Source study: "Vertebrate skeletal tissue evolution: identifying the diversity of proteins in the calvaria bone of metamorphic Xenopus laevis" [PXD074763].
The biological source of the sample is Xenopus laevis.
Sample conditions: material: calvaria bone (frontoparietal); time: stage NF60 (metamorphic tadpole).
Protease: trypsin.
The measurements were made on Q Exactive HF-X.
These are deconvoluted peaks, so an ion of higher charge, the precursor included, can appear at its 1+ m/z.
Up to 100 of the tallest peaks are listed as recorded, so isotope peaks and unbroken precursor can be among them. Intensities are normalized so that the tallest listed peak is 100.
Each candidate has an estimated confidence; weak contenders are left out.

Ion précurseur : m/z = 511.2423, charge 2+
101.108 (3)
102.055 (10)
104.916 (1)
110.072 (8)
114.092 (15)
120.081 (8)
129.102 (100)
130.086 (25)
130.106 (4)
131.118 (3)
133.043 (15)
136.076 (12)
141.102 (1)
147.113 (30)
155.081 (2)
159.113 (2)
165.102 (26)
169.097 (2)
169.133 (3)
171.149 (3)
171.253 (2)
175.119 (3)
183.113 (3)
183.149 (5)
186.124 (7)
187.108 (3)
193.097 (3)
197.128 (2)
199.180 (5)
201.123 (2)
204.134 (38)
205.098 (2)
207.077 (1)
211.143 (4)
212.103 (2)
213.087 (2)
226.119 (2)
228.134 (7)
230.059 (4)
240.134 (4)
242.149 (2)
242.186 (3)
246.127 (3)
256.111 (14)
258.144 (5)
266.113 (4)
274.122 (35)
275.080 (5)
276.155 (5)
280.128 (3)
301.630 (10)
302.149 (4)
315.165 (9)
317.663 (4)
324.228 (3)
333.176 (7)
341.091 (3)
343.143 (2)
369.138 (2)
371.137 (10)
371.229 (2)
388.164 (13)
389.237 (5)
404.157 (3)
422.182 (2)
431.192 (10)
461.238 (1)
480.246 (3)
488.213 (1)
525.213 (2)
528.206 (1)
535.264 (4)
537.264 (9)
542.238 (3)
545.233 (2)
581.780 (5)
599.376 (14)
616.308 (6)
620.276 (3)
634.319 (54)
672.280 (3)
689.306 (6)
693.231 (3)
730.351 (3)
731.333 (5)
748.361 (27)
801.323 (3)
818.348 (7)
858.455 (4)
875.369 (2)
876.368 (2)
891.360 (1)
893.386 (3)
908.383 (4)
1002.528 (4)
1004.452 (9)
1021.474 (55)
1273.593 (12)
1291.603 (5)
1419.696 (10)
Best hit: LC[Carbamidomethyl]NMNLEK (confidence 99%)
Mods: carbamidomethylation on C2; Error: -3.1 ppm; Explained intensity: 53%; Bonds covered: 6 of 7; Measured neutral mass: 1020.470 Da; Order taken from the database: M4-N5
Interpreted peaks: 147.113 y1; 276.155 y2; 389.237 y3; 634.319 y5; 317.663 y5++; 748.361 y6; 908.383 y7; 274.122 b2; 388.164 b3; 875.369 b7; 129.102 y1-H2O; 130.086 y1-NH3; 258.144 y2-H2O; 371.229 y3-H2O; 616.308 y5-H2O; 730.351 y6-H2O; 731.333 y6-NH3; 891.360 y7-NH3; 256.111 b2-H2O; 371.137 b3-NH3; 246.127 a2; 1021.474 precursor; 488.213 internal MNLE; 101.108 imm. K; 102.055 imm. E; 133.043 imm. C(cam); 130.106 y1-H2O iso1